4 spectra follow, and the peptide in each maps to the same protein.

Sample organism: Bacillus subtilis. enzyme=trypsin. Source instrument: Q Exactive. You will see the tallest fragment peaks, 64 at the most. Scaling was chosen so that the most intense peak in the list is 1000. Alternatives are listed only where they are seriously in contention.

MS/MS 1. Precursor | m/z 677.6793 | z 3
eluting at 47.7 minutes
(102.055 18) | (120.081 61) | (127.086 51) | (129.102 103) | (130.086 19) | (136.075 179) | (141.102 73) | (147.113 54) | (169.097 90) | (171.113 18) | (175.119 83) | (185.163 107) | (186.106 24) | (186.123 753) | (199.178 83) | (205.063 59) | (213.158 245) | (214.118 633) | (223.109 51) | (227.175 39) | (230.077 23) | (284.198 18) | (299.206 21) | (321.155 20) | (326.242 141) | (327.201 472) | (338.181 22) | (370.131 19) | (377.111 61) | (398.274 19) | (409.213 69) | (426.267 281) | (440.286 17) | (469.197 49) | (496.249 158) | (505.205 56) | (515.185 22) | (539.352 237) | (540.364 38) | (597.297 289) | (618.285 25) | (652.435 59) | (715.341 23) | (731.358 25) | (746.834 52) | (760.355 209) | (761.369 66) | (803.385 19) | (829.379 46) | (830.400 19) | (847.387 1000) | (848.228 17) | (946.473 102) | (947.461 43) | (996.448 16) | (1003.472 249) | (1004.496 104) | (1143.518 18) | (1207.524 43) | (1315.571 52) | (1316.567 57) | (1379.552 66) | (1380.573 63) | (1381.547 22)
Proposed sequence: NVIVLIGDGM(ox)GVSYTSAYR
Est. probability: 0.99
Fragment ions:
(102.055 18) ? | (120.081 61) ? | (127.086 51) ? | (129.102 103) ? | (130.086 19) ? | (136.075 179) imm(Y) | (141.102 73) ? | (147.113 54) ? | (169.097 90) ? | (171.113 18) internal-IG | (175.119 83) y_1 | (185.163 107) internal-VI-28 | (186.106 24) ? | (186.123 753) a_2 | (199.178 83) internal-LI-28 | (205.063 59) internal-GM(ox) | (213.158 245) internal-VI | (214.118 633) b_2 | (223.109 51) ? | (227.175 39) internal-LI | (230.077 23) internal-GDG | (284.198 18) ? | (299.206 21) a_3 | (321.155 20) y_2-17 | (326.242 141) internal-IVL | (327.201 472) b_3 | (338.181 22) y_2 | (370.131 19) ? | (377.111 61) internal-GDGM(ox) | (398.274 19) a_4 | (409.213 69) y_3 | (426.267 281) b_4 | (440.286 17) ? | (469.197 49) ? | (496.249 158) y_4 | (505.205 56) ? | (515.185 22) ? | (539.352 237) b_5 | (540.364 38) ? | (597.297 289) y_5 | (618.285 25) ? | (652.435 59) b_6 | (715.341 23) ? | (731.358 25) ? | (746.834 52) y_14^2 | (760.355 209) y_6 | (761.369 66) ? | (803.385 19) y_15^2 | (829.379 46) y_7-18 | (830.400 19) ? | (847.387 1000) y_7 | (848.228 17) ? | (946.473 102) y_8 | (947.461 43) ? | (996.448 16) ? | (1003.472 249) y_9 | (1004.496 104) ? | (1143.518 18) ? | (1207.524 43) y_11 | (1315.571 52) ? | (1316.567 57) ? | (1379.552 66) ? | (1380.573 63) ? | (1381.547 22) ?

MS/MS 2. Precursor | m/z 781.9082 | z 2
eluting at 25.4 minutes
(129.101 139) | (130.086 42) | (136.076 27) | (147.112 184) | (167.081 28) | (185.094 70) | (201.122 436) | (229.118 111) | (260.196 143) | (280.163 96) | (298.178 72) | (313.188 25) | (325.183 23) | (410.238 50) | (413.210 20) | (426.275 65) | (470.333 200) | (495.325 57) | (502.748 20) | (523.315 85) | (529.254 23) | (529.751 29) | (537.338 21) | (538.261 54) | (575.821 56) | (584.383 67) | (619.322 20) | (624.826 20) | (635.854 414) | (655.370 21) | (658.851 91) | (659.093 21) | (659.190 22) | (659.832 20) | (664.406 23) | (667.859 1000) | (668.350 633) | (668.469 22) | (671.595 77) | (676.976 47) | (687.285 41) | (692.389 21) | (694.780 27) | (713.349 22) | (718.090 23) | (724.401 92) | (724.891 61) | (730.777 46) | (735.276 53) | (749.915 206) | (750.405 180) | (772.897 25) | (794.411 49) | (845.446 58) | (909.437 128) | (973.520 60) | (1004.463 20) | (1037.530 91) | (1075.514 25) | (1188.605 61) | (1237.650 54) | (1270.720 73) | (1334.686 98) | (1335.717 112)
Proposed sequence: DIPSLKDM(ox)TNTAIK
Est. probability: 0.99
Fragment ions:
(129.101 139) y_1-18 | (130.086 42) y_1-17 | (136.076 27) ? | (147.112 184) y_1 | (167.081 28) internal-PS-18 | (185.094 70) internal-PS | (201.122 436) a_2 | (229.118 111) b_2 | (260.196 143) y_2 | (280.163 96) ? | (298.178 72) a_3 | (313.188 25) ? | (325.183 23) ? | (410.238 50) ? | (413.210 20) b_4 | (426.275 65) internal-PSLK | (470.333 200) ? | (495.325 57) ? | (502.748 20) ? | (523.315 85) ? | (529.254 23) ? | (529.751 29) ? | (537.338 21) ? | (538.261 54) ? | (575.821 56) y_10^2 | (584.383 67) ? | (619.322 20) y_11^2 | (624.826 20) ? | (635.854 414) y_12-64^2 | (655.370 21) ? | (658.851 91) y_12-18^2 | (659.093 21) ? | (659.190 22) ? | (659.832 20) ? | (664.406 23) ? | (667.859 1000) y_12^2 | (668.350 633) ? | (668.469 22) ? | (671.595 77) ? | (676.976 47) ? | (687.285 41) ? | (692.389 21) ? | (694.780 27) ? | (713.349 22) ? | (718.090 23) ? | (724.401 92) y_13^2 | (724.891 61) ? | (730.777 46) ? | (735.276 53) ? | (749.915 206) parent-64^2 | (750.405 180) ? | (772.897 25) parent-18^2 | (794.411 49) y_7 | (845.446 58) ? | (909.437 128) y_8 | (973.520 60) ? | (1004.463 20) ? | (1037.530 91) y_9 | (1075.514 25) ? | (1188.605 61) ? | (1237.650 54) y_11 | (1270.720 73) ? | (1334.686 98) y_12 | (1335.717 112) ?

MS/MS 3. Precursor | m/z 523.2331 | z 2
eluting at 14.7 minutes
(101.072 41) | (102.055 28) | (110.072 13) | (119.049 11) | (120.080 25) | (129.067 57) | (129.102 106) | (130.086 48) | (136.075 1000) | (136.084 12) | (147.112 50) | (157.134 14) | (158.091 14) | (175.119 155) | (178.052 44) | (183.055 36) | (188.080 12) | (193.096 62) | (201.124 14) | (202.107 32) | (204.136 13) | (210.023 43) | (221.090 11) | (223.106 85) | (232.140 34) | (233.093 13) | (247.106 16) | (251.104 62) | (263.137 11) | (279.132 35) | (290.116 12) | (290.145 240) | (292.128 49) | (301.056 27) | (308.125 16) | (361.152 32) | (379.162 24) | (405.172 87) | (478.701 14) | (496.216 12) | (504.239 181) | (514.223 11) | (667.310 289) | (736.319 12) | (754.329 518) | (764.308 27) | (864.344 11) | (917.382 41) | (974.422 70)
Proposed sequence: AGYSYVDDR
Est. probability: 0.99
Fragment ions:
(101.072 41) a_2 | (102.055 28) ? | (110.072 13) ? | (119.049 11) ? | (120.080 25) ? | (129.067 57) b_2 | (129.102 106) ? | (130.086 48) ? | (136.075 1000) imm(Y) | (136.084 12) ? | (147.112 50) ? | (157.134 14) ? | (158.091 14) y_1-17 | (175.119 155) y_1 | (178.052 44) ? | (183.055 36) ? | (188.080 12) ? | (193.096 62) internal-GY-28 | (201.124 14) ? | (202.107 32) ? | (204.136 13) ? | (210.023 43) ? | (221.090 11) internal-GY | (223.106 85) internal-YS-28 | (232.140 34) ? | (233.093 13) internal-YS-18 | (247.106 16) ? | (251.104 62) internal-YS | (263.137 11) internal-YV | (279.132 35) ? | (290.116 12) ? | (290.145 240) y_2 | (292.128 49) b_3 | (301.056 27) ? | (308.125 16) internal-GYS | (361.152 32) b_4-18 | (379.162 24) b_4 | (405.172 87) y_3 | (478.701 14) y_8-18^2 | (496.216 12) ? | (504.239 181) y_4 | (514.223 11) parent-18^2 | (667.310 289) y_5 | (736.319 12) y_6-18 | (754.329 518) y_6 | (764.308 27) ? | (864.344 11) ? | (917.382 41) ? | (974.422 70) y_8

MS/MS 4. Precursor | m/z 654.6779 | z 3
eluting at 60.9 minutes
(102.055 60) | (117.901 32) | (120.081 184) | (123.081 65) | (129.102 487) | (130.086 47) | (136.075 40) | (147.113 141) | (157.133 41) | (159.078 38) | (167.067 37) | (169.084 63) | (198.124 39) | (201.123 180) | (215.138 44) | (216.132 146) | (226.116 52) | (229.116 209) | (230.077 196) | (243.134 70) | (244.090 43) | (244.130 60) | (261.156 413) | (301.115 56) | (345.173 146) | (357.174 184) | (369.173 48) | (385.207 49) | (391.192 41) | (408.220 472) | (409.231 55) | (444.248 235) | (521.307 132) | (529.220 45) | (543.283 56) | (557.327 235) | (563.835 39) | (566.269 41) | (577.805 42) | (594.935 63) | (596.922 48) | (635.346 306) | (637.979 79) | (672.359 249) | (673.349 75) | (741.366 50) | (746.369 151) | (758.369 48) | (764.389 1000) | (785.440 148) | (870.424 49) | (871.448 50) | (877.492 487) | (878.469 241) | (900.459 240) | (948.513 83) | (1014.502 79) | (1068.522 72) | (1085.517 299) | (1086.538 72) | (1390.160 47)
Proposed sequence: SKEVLDIDNAIENIFNK
Est. probability: 0.99
Fragment ions:
(102.055 60) imm(E) | (117.901 32) ? | (120.081 184) imm(F) | (123.081 65) ? | (129.102 487) y_1-18 | (130.086 47) y_1-17 | (136.075 40) ? | (147.113 141) y_1 | (157.133 41) ? | (159.078 38) ? | (167.067 37) ? | (169.084 63) ? | (198.124 39) b_2-18 | (201.123 180) internal-EV-28 | (215.138 44) internal-IE-28 | (216.132 146) b_2 | (226.116 52) ? | (229.116 209) internal-EV | (230.077 196) internal-DN | (243.134 70) internal-IE | (244.090 43) internal-EN | (244.130 60) y_2-17 | (261.156 413) y_2 | (301.115 56) internal-DNA | (345.173 146) b_3 | (357.174 184) internal-IEN | (369.173 48) ? | (385.207 49) ? | (391.192 41) y_3-17 | (408.220 472) y_3 | (409.231 55) ? | (444.248 235) b_4 | (521.307 132) y_4 | (529.220 45) ? | (543.283 56) b_10^2 | (557.327 235) b_5 | (563.835 39) ? | (566.269 41) ? | (577.805 42) ? | (594.935 63) ? | (596.922 48) ? | (635.346 306) y_5 | (637.979 79) ? | (672.359 249) b_6 | (673.349 75) ? | (741.366 50) ? | (746.369 151) y_6-18 | (758.369 48) ? | (764.389 1000) y_6 | (785.440 148) b_7 | (870.424 49) ? | (871.448 50) ? | (877.492 487) y_7 | (878.469 241) ? | (900.459 240) b_8 | (948.513 83) y_8 | (1014.502 79) b_9 | (1068.522 72) b_10-17 | (1085.517 299) ? | (1086.538 72) ? | (1390.160 47) ?

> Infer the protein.
Alkaline phosphatase 3 (phoB, P19405).

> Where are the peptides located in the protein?
NVIVLIGDGMGVSYTSAYR (45-63), AGYSYVDDR (211-219), DIPSLKDMTNTAIK (248-261), SKEVLDIDNAIENIFNK (392-408).

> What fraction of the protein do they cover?
Together they cover 59 out of 462 residues (13%).